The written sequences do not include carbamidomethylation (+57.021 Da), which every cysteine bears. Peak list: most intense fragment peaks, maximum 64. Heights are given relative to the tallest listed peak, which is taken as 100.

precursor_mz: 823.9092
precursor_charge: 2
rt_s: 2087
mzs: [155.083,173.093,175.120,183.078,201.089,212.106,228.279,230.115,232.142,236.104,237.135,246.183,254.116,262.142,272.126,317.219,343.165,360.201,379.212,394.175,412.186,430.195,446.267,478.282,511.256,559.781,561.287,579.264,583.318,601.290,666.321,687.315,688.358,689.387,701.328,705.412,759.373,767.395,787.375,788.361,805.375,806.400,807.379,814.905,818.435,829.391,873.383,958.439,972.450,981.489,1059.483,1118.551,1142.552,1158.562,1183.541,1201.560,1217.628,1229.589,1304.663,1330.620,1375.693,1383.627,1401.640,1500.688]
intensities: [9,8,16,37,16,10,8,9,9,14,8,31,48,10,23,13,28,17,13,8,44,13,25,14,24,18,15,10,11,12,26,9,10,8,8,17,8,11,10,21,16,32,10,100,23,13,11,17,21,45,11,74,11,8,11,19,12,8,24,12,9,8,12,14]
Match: (+42.01)-ASAASVHYEKDEAVK - fairly confident
Chemical formula: C71H111N19O26 | Calculated monoisotopic mass: 1645.7948 Da | Bonds covered: 14 of 14 | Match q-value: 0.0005 | Species: Bombyx mori | Observed mass: 1645.804 Da | Stretches of unproven order: none
Fragment assignments:
* 173.09 = a2+
* 183.08 = b2-H2O+
* 201.09 = b2+
* 212.11 = SAA-H2O internal
* 230.12 = SAA internal
* 237.14 = VH internal
* 246.18 = y2+
* 254.12 = b3-H2O+
* 272.13 = b3+
* 317.22 = y3+
* 343.17 = b4+
* 412.19 = b5-H2O+
* 430.20 = b5+
* 446.27 = y4+
* 511.26 = b6-H2O+
* 559.78 = y9++
* 561.29 = y5+
* 601.29 = b11++
* 666.32 = b7+
* 688.36 = y12++
* 689.39 = y6+
* 701.33 = b13++
* 767.40 = y14++
* 814.91 = p-H2O++
* 818.44 = y7+
* 829.39 = b8+
* 958.44 = b9+
* 981.49 = y8+
* 1118.55 = y9+
* 1183.54 = b11-H2O+
* 1201.56 = b11+
* 1217.63 = y10+
* 1304.66 = y11+
* 1330.62 = b12+
* 1375.69 = y12+
* 1383.63 = b13-H2O+
* 1401.64 = b13+
* 1500.69 = b14+

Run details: The sample comes from Bombyx mori. Recorded for this sample: material: whole animal; time: egg, freshly laid (white); stage: egg. Protein digestion was performed with trypsin. Measured on Orbitrap Exploris 480 (HCD).